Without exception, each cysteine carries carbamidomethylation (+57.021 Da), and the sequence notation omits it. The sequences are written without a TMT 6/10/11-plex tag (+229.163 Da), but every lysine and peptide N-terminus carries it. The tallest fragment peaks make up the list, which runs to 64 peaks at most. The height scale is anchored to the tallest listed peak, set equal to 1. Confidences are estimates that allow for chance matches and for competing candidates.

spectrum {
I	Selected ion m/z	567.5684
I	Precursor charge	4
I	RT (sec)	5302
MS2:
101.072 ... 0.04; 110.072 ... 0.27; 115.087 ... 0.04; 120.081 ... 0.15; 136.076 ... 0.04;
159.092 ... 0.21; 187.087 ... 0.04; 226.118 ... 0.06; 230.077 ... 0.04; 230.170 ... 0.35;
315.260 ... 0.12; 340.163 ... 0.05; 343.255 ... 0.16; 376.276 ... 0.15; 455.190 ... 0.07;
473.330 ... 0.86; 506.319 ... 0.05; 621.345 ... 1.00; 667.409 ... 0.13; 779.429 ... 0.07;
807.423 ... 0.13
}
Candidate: IYDWIPQNDLLGHPK
Conf.: 99%
PTMs: only the fixed ones; Calculated mass: 2266.2516 Da; Intensity explained: 94%; Bonds covered: 7 of 14; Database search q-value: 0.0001; Order not shown by the fragments: I5-L11, G12-H13
Fragment annotation:
621.345  b3
473.330  y2
230.170  tag ion
110.072  H immonium
159.092  W immonium
343.255  b1
376.276  y1
667.409  y4
807.423  b4
315.260  a1
779.429  a4
455.190  internal PQND
226.118  internal PQ
506.319  b2
340.163  internal PQN
136.076  Y immonium
230.077  internal ND
101.072  Q immonium

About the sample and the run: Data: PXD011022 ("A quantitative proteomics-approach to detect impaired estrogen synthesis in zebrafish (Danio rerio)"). Species sampled: Danio rerio. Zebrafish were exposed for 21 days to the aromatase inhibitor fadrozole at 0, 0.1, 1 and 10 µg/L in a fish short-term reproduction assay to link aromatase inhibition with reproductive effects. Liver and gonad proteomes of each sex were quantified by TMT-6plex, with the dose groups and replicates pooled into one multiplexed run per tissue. Experimental condition: material: liver; time: 21 days exposure. The proteins were cleaved with trypsin. The mass spectrometer was Q Exactive.